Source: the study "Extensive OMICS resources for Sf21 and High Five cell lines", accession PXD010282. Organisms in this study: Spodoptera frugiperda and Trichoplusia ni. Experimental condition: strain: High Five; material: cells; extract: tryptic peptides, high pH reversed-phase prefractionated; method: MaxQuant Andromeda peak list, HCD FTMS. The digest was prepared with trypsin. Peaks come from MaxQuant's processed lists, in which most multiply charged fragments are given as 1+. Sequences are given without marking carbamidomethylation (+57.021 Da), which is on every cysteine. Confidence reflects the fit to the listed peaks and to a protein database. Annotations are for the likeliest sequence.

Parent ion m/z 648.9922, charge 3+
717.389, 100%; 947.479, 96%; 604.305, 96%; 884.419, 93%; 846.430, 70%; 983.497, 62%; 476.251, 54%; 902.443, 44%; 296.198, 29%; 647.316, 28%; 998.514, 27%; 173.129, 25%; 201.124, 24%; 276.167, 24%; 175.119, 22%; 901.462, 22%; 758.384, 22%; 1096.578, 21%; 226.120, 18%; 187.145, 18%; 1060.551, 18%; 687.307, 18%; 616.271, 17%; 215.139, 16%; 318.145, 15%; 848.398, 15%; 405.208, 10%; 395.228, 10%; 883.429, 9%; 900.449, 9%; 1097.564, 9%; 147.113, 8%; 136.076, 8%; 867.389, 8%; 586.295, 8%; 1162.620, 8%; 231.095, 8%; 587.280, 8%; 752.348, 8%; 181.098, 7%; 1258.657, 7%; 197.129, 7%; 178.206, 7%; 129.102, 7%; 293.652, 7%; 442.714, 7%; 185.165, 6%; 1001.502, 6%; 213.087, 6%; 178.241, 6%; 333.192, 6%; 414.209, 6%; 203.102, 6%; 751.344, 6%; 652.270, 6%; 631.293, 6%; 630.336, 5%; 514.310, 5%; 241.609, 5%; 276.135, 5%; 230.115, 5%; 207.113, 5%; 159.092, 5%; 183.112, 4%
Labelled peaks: 175.119: y1 +R | 276.167: y2 +T | 405.208: y3 +E | 476.251: y4 +A | 604.305: y5 +Q | 717.389: y6 +I | 846.430: y7 +E | 947.479: y8 +T | 1060.551: y9 +L | 1258.657: y11 +PT | 616.271: b6 | 687.307: b7 +A | 230.115: y4-NH3++ | 586.295: y5-H2O | 587.280: y5-NH3 | 293.652: y5-H2O++ | 867.389: b9-H2O | 187.145: int(TL-CO) | 197.129: int(TL-H2O) | 215.139: int(TL)
Candidate: GSNQTQAPTLTEIQAETR
Certainty: 0.99
Other possibilities: none
Molecular formula: C79H133N25O32 | Mass error: -0.0 ppm | Intensity explained: 48% | Cleavages seen: 11 of 17 | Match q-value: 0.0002 | Residues whose order the peaks leave open: G1-Q6, P8-T9